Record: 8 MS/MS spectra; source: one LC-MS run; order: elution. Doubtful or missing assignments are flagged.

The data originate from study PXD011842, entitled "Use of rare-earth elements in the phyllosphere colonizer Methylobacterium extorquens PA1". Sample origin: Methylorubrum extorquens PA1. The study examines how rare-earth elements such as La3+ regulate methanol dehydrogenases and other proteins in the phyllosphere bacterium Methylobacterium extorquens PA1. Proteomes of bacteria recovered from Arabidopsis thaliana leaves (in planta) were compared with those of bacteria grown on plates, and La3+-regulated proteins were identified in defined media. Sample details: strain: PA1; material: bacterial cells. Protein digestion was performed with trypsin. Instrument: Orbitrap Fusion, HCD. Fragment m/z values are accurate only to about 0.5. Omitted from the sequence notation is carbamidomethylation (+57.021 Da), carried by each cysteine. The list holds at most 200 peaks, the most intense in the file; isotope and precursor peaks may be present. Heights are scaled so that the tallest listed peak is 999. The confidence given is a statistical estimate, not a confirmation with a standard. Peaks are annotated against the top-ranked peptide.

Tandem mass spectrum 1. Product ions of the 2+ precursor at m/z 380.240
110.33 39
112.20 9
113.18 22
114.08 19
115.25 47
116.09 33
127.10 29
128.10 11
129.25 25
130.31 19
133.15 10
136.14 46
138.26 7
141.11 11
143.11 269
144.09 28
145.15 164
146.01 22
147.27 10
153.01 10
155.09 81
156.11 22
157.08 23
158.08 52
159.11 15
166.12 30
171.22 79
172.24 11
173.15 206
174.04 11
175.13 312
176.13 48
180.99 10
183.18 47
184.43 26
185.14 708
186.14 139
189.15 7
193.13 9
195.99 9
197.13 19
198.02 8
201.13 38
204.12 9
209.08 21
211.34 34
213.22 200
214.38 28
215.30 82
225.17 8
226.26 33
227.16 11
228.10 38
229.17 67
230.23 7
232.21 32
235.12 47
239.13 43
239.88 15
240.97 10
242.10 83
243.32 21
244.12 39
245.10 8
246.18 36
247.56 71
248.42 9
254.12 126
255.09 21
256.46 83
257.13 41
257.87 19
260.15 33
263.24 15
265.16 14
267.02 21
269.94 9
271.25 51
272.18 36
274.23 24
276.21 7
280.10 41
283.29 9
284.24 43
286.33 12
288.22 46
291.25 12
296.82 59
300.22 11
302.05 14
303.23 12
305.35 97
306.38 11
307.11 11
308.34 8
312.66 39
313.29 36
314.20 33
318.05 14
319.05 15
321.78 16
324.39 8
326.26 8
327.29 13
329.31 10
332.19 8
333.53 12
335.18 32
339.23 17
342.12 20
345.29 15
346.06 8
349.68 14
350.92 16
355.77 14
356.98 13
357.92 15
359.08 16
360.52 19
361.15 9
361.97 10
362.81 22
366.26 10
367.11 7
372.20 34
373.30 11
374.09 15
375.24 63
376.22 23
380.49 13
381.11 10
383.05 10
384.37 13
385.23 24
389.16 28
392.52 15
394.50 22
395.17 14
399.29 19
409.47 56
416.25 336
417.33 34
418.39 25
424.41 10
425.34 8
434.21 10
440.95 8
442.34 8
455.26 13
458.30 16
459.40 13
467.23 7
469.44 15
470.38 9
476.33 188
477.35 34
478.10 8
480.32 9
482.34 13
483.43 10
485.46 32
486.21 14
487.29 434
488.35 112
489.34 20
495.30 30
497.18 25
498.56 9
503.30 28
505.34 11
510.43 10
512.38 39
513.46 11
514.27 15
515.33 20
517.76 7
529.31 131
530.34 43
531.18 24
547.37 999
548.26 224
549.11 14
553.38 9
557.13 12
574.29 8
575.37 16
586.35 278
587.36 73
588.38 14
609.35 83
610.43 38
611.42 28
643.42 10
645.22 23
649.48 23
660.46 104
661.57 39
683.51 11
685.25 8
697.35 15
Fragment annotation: y(1) (175.13), y(2) (288.22), y(4) (476.33), y(5) (547.37), y(6) (660.46), b(2) (213.22), b(3) (284.24), y(1)-17 (158.08), y(2)-17 (271.25), y(5)-18 (529.31), a(2) (185.14), y(4) iso1 (477.35), y(5) iso1 (548.26), y(6) iso1 (661.57)
Interpretation: VIASTLR, high
Molecular formula: C33H62N10O10 | Intensity explained: 34% | Cleavages seen: 5 of 6

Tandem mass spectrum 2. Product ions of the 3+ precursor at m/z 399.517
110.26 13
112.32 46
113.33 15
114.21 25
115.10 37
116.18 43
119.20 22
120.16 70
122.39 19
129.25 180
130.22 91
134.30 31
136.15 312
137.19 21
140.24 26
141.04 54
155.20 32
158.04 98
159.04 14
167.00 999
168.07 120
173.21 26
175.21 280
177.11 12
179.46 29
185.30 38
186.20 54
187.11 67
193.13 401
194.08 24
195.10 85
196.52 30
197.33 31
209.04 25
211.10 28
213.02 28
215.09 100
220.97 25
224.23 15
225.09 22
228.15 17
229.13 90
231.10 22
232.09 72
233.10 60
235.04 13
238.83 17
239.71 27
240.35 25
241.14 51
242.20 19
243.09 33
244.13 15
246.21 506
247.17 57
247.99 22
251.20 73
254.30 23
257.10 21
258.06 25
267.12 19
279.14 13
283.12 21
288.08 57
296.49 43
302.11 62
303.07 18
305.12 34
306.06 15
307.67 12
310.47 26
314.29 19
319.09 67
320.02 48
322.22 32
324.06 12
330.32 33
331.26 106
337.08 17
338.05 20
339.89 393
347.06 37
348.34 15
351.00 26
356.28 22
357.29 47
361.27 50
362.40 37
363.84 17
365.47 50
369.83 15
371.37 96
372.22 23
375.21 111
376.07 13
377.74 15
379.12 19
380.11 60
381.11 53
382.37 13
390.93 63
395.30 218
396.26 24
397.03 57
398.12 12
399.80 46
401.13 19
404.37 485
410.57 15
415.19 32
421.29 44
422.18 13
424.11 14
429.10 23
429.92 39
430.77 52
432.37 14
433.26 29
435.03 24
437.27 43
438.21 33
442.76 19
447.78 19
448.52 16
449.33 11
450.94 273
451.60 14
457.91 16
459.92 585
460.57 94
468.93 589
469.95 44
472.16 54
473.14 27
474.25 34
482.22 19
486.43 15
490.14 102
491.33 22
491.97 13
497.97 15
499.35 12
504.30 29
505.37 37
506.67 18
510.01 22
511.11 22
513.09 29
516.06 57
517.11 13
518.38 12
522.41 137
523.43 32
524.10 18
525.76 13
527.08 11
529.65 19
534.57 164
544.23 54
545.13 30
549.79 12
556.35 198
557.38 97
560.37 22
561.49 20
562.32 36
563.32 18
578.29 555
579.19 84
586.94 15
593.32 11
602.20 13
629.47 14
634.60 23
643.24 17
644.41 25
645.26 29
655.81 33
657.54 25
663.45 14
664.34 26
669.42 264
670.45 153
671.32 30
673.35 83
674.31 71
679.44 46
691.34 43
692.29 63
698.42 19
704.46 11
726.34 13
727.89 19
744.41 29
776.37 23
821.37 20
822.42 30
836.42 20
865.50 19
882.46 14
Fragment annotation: y(1) (175.21), y(2) (246.21), y(3) (375.21), y(4) (522.41), y(5)^2 (339.89), y(6)^2 (404.37), y(7)^2 (468.93), y(8)^2 (534.57), b(6) (822.42), y(2)-17 (229.13), y(6)-18^2 (395.30), y(7)-18^2 (459.92), immonium F (120.16), y(3) iso1 (376.07), y(4) iso1 (523.43)
Interpretation: EMEERFEAR, very high
Molecular formula: C49H77N15O18S | Intensity explained: 29% | Cleavages seen: 8 of 8

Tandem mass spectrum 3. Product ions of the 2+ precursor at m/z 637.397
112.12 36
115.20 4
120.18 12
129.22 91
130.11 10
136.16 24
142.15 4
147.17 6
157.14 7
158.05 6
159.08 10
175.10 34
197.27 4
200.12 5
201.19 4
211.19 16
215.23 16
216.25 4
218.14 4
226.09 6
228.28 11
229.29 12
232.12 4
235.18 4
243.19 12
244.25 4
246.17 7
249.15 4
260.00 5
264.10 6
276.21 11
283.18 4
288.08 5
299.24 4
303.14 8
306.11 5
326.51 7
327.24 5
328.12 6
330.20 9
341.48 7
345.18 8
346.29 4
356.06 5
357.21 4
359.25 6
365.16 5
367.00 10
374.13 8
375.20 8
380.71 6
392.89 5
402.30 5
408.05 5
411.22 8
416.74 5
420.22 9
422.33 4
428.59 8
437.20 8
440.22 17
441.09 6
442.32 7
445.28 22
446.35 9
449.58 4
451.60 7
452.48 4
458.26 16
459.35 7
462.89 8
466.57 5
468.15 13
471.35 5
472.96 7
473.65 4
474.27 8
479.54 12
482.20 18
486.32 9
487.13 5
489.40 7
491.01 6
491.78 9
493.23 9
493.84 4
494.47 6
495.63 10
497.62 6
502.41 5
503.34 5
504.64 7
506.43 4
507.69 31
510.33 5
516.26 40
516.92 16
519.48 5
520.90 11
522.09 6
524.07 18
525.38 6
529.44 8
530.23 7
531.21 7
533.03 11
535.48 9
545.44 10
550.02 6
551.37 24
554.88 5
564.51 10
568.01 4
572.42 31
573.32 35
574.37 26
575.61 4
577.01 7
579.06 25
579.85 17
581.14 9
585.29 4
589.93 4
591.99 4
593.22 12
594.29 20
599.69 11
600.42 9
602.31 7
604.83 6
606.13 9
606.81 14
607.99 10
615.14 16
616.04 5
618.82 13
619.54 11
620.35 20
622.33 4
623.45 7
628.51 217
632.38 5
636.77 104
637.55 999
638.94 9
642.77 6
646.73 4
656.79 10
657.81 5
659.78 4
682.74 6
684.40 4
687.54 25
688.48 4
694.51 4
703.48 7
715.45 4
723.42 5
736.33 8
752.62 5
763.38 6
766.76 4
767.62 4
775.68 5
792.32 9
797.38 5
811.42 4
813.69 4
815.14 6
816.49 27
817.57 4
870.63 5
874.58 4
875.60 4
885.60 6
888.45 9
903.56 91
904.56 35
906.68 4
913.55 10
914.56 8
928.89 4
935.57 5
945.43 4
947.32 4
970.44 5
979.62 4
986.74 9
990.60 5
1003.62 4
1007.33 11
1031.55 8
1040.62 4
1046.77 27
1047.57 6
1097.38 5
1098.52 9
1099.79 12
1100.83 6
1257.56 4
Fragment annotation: y(1) (175.10), y(9) (1046.77), y(9)^2 (524.07), b(2) (228.28), b(10) (1099.79), b(2)-17 (211.19), a(2) (200.12), parent-18^2 (628.51), y(9) iso1 (1047.57), b(10) iso1 (1100.83)
Interpretation: ARPQVHALLLR, very low; else VGRLRLGFSLR, very low

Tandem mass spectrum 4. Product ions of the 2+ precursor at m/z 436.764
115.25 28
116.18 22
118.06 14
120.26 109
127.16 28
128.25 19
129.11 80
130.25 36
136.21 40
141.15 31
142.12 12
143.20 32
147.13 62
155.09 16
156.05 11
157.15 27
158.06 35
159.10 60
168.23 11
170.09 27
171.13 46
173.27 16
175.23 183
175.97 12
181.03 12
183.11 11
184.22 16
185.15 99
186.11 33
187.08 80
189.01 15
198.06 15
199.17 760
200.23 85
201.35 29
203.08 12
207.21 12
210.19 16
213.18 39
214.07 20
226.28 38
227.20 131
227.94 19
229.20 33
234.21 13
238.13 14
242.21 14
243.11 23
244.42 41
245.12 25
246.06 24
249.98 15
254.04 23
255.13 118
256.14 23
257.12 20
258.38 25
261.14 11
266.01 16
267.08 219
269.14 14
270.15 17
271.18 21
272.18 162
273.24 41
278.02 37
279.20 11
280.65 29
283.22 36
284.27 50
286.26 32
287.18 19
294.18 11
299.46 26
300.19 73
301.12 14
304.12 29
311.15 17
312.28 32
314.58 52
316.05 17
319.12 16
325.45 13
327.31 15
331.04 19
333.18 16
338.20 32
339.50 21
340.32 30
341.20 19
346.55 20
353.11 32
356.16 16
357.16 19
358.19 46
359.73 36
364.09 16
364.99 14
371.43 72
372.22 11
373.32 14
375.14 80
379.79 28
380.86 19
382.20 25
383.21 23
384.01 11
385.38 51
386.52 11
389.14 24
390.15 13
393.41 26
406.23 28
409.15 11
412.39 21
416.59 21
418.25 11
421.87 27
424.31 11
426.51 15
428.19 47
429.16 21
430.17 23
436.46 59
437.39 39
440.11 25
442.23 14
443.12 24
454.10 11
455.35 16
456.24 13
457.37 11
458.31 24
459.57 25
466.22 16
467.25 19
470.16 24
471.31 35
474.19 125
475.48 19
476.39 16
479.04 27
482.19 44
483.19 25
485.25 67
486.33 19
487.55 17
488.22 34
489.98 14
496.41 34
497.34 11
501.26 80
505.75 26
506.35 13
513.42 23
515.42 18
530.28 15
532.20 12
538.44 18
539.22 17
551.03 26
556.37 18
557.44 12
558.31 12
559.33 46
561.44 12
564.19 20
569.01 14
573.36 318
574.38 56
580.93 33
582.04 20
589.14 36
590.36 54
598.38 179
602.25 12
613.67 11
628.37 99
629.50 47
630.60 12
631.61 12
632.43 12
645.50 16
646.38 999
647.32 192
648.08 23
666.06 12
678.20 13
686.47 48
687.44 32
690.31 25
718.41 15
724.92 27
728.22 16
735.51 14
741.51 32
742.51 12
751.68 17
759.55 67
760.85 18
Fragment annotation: no ion series assigned
Interpretation: no reliable match

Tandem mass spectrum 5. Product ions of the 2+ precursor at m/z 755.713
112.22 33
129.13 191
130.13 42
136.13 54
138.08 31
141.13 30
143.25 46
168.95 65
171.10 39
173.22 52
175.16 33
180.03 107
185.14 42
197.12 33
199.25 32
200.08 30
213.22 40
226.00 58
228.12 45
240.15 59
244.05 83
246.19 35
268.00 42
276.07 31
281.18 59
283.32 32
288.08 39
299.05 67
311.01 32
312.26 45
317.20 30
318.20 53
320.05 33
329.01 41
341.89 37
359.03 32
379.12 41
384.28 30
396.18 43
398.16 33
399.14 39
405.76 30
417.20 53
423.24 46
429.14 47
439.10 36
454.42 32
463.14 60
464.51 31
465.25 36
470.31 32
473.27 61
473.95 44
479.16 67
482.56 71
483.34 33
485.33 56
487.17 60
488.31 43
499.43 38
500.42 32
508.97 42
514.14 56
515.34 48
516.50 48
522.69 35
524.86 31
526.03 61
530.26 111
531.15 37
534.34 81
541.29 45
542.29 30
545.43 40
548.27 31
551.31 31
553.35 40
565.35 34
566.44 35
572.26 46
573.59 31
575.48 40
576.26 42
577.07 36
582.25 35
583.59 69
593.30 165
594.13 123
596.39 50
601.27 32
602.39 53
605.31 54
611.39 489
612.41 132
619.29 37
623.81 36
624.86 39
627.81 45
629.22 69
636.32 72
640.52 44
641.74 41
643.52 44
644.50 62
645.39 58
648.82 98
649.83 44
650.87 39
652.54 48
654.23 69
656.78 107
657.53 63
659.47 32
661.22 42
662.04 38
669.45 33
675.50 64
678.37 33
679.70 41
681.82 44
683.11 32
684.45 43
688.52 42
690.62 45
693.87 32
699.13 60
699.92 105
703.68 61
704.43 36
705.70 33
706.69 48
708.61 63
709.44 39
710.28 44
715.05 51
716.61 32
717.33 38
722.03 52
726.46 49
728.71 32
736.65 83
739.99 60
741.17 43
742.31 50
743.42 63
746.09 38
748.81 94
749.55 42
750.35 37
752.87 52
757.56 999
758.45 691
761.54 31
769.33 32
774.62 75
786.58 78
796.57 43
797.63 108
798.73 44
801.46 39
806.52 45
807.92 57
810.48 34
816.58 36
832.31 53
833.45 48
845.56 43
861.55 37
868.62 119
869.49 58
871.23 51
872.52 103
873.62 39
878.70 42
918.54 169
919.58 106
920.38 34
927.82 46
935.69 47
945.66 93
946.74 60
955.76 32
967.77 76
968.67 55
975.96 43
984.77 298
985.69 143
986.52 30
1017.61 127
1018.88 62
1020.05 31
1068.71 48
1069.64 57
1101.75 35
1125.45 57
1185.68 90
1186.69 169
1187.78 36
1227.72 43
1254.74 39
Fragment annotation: no ion series assigned
Interpretation: unknown

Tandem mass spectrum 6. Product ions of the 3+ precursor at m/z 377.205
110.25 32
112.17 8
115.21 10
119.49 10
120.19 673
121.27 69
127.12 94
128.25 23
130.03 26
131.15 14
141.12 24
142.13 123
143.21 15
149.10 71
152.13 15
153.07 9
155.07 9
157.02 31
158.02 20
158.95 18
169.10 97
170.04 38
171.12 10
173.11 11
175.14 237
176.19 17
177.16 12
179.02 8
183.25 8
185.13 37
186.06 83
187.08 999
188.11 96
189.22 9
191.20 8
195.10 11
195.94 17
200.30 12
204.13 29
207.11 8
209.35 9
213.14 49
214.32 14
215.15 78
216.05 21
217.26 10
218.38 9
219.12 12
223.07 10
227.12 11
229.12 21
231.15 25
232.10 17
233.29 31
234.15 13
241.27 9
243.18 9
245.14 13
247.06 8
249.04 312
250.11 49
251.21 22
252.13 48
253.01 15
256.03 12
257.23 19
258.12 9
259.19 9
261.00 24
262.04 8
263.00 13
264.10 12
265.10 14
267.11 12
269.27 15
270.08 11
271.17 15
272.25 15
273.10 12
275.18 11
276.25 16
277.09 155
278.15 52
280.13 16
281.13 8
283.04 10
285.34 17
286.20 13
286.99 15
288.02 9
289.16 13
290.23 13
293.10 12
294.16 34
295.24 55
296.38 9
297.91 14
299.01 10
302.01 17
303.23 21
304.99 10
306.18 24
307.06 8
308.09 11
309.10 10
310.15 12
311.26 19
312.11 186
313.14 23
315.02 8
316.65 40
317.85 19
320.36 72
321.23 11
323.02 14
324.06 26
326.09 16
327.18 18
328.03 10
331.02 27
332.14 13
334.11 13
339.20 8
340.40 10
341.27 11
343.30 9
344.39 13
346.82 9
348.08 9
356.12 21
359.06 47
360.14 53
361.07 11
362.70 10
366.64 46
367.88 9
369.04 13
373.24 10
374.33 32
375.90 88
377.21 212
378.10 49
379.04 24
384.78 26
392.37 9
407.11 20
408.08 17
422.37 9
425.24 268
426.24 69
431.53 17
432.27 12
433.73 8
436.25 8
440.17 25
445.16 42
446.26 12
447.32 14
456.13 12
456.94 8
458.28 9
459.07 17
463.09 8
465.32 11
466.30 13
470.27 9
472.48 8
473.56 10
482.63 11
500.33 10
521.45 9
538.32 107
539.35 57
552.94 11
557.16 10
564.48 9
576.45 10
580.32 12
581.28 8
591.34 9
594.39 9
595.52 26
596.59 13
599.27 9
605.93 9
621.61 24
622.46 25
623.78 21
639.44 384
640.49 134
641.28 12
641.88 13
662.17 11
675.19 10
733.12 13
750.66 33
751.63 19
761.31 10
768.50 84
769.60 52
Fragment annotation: y(1) (175.14), y(2) (312.11), y(3) (425.24), y(4) (538.32), y(5) (639.44), y(5)^2 (320.36), y(6) (768.50), y(6)^2 (384.78), b(2) (215.15), y(2)-18 (294.16), a(2) (187.08), immonium F (120.19), y(3) iso1 (426.24), y(5) iso1 (640.49), y(6) iso1 (769.60)
Interpretation: DVFETLLHR, high
Molecular formula: C51H80N14O15 | Intensity explained: 44% | Cleavages seen: 7 of 8

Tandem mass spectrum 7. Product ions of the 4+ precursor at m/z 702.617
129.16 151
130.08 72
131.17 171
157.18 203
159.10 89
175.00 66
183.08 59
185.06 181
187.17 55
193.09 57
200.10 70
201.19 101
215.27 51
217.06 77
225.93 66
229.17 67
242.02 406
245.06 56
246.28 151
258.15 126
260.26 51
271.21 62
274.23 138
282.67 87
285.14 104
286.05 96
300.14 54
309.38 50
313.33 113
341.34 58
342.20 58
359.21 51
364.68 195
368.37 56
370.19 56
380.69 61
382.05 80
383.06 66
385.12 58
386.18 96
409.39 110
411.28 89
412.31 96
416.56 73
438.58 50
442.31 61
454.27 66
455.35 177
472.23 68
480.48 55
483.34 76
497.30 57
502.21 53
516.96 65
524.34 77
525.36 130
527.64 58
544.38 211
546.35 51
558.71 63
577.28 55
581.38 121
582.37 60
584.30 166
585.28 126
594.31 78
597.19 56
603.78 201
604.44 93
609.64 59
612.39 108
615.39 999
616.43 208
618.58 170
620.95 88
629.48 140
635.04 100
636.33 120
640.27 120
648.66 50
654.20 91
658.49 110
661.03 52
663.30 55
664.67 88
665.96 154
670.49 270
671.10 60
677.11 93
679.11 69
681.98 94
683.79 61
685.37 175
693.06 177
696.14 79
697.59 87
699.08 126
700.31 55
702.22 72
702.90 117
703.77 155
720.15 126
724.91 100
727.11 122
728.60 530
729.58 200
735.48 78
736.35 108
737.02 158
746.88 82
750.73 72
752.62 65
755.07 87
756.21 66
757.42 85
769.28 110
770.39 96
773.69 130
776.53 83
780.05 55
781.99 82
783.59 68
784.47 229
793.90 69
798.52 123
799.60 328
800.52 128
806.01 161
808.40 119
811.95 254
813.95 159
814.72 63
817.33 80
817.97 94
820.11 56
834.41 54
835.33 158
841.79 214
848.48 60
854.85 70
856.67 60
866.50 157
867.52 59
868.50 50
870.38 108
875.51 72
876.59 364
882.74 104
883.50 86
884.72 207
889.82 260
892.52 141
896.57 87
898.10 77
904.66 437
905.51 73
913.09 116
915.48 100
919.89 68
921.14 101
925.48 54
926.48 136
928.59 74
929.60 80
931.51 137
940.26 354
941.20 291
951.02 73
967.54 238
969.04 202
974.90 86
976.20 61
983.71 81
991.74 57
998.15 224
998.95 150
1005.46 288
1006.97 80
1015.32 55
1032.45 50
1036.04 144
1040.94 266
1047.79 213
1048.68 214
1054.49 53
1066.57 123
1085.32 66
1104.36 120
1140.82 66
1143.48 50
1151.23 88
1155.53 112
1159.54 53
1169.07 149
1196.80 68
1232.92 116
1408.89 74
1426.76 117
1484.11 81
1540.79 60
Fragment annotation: y(2) (246.28), y(5) (544.38), y(6) (615.39), y(7) (728.60), y(8) (799.60), y(9) (928.59), b(2) (242.02), b(3) (341.34), b(8) (915.48), b(16)^2 (876.59), b(17)^2 (904.66), b(18)^2 (940.26), b(23)^2 (1196.80), y(1)-18 (129.16), b(5)-17 (524.34), a(3) (313.33), immonium W (159.10), y(6) iso1 (616.43), y(7) iso1 (729.58), y(8) iso1 (800.52)
Interpretation: LQVEAITCKHWAEGGAGAEALAQAVVK, high
Molecular formula: C123H199N35O38S | Intensity explained: 21% | Cleavages seen: 12 of 26

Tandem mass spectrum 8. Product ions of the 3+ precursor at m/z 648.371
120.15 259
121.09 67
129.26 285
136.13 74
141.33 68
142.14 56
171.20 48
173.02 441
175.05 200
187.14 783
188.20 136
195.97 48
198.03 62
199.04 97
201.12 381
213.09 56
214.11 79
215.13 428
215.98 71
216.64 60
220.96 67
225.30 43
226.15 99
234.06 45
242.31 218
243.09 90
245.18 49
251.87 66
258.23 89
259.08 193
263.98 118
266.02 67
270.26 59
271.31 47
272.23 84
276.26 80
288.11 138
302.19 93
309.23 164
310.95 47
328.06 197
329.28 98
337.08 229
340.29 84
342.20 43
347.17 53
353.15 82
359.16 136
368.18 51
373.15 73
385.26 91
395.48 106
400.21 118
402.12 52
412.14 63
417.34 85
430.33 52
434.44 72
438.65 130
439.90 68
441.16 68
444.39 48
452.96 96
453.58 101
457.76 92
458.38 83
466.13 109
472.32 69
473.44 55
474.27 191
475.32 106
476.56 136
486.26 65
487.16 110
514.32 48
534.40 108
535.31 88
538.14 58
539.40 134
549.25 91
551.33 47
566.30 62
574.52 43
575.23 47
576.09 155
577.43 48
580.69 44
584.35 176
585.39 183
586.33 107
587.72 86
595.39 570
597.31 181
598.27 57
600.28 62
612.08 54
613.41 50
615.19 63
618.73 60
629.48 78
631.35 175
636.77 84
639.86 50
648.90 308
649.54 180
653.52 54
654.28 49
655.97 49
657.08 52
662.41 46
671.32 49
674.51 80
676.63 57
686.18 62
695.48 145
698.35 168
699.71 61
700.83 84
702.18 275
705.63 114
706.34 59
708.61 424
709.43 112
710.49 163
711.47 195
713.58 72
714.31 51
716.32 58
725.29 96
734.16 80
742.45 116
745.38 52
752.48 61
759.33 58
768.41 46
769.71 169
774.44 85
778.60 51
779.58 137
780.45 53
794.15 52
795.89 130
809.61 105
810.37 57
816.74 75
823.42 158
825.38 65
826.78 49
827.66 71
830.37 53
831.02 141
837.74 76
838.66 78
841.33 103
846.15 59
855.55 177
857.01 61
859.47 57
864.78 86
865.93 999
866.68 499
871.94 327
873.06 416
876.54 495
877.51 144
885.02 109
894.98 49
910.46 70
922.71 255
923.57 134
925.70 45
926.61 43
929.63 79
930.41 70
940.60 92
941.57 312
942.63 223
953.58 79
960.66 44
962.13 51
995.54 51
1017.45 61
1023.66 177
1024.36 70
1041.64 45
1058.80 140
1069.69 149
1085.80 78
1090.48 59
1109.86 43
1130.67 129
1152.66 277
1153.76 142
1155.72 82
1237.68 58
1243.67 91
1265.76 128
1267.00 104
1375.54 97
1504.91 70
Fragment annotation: no ion series assigned
Interpretation: not identified